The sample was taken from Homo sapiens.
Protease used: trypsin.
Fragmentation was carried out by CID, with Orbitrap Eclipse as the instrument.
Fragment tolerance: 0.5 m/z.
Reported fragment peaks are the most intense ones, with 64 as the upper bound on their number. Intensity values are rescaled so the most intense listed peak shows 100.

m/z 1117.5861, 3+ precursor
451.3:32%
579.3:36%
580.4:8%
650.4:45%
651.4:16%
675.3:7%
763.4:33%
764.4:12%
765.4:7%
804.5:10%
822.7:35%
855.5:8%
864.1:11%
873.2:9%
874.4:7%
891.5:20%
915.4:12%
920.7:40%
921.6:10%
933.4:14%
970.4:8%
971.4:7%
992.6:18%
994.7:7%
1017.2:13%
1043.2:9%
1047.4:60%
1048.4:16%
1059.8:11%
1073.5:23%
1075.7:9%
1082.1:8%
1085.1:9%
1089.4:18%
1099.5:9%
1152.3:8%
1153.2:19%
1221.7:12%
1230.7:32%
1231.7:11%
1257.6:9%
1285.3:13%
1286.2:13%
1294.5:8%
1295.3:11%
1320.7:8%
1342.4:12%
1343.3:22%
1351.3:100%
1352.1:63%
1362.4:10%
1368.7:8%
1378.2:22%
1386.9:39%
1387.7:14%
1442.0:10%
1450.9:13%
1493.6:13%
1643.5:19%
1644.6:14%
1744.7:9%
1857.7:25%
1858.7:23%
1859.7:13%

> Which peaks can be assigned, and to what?
451.3 = y(1) +K(+304.21); 579.3 = y(2) +Q; 650.4 = y(3) +A; 763.4 = y(4) +L; 891.5 = y(5) +Q; 992.6 = y(6) +T; 1493.6 = y(10); 1075.7 = y(16)²⁺; 675.3 = b(3) +(+304.21)-LEQ; 804.5 = b(4) +E; 933.4 = b(5) +E; 1047.4 = b(6) +N; 822.7 = b(12)²⁺; 1744.7 = b(13) +T; 873.2 = b(13)²⁺; 1857.7 = b(14) +I; 1059.8 = b(16)²⁺ +ME; 1230.7 = b(19)²⁺ +LQT; 1294.5 = b(20)²⁺ +Q; 1351.3 = b(21)²⁺ +L; 1386.9 = b(22)²⁺ +A; 1450.9 = b(23)²⁺ +Q; 915.4 = b(5)-H2O; 864.1 = b(13)-H2O²⁺; 920.7 = b(14)-H2O²⁺; 1221.7 = b(19)-H2O²⁺; 1342.4 = b(21)-H2O²⁺; 580.4 = y(2)+i; 651.4 = y(3)+i; 764.4 = y(4)+i; 1048.4 = b(6)+i; 1858.7 = b(14)+i

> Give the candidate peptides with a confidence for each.
(+304.21)-LEQEENPGNDNVTIMELQTQLAQK(+304.21)
Probability: 0.99

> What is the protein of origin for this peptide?
Golgin subfamily A member 4 (GOLGA4, Q13439), residues 2092 to 2115.

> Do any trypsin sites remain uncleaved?
No missed cleavages.